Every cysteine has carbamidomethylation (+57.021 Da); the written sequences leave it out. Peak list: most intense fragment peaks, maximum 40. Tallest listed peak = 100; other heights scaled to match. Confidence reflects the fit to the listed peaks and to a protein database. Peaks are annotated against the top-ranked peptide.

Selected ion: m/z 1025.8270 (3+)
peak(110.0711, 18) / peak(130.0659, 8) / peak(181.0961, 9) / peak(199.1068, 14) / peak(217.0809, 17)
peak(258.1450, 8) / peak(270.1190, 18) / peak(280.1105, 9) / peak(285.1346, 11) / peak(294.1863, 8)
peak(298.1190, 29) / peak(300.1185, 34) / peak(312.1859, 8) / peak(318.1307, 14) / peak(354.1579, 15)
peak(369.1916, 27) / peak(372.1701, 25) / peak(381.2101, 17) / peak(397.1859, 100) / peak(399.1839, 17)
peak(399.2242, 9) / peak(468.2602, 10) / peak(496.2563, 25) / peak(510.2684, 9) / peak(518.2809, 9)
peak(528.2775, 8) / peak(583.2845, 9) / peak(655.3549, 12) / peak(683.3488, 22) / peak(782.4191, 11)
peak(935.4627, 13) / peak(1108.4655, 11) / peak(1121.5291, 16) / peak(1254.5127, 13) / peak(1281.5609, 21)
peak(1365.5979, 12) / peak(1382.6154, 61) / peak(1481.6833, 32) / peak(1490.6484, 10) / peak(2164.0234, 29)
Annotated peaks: 935.4627 y7; 1121.5291 y9 +GE; 1281.5609 y10 +C; 1382.6154 y11 +T; 1481.6833 y12 +V; 2164.0234 y18; 298.1190 b2 +(-17.03)-QW; 397.1859 b3 +V; 496.2563 b4 +V; 583.2845 b5 +S; 258.1450 y2-NH3; 1365.5979 y11-NH3; 280.1105 b2-H2O; 270.1190 a2; 369.1916 a3; 468.2602 a4; 181.0961 int PT-H2O; 199.1068 int PT; 217.0809 int SE; 285.1346 int FH; 300.1185 int SET-H2O; 318.1307 int SET; 399.2242 int TVPT; 683.3488 int PTISFH; 110.0711 immonium H
Sequence: (-17.03)-QWVVSETVPTISFHVTCGENFRQDQK
How sure: highly likely, 90%
Mods: cyclisation to pyroglutamate on the N-terminus | Calculated mass: 3074.4556 Da | Explained intensity: 76% | Protein: TRPM8 channel-associated factor 3 (LOC100358868, G1SF28) | Organism: Oryctolagus cuniculus | Measured neutral mass: 3074.459 Da

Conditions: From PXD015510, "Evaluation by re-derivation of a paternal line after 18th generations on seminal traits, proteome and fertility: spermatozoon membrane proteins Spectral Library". Organism: Oryctolagus cuniculus cuniculus. Experimental condition: strain: paternal line R; material: spermatozoa. Peptides were generated by digestion with trypsin. The measurements were made on TripleTOF 5600.